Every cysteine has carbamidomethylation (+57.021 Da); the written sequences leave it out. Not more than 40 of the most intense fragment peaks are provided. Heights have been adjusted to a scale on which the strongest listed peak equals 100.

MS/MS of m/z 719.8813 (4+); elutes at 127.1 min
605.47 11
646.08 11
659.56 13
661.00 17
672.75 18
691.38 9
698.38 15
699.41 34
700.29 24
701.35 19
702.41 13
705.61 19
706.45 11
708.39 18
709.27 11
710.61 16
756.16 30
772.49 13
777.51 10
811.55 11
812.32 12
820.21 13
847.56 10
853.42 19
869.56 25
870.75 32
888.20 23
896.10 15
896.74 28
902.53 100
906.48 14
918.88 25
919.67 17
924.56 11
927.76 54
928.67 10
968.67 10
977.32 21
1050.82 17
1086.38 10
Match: TAFGESLAFVNTQLGK[Carbamyl]HYPLVINGEK
Conf.: 80%
Marked peaks:
- y24 3+, 902.53
- y16 2+, 927.76
- y12 2+, 699.41
- y15 2+, 870.75
- y13 2+, 756.16
- y8, 869.56
- y17 2+, 977.32
- y18 2+, 1050.82
- b9-H2O, 906.48
- y14 2+, 820.21
- y7, 772.49
- y6, 659.56
- b9, 924.56
- y19 2+, 1086.38
- b8, 777.51

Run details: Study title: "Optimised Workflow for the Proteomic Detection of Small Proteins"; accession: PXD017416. In terms of species, the sample is from Bacillus subtilis subsp. subtilis str. 168. Recorded for this sample: strain: 168 trp+; material: cells; extract: Lys-C digest; method: LTQ Orbitrap Elite, CID. Precursor fragmentation: CID. Fragment m/z values are accurate only to about 0.5.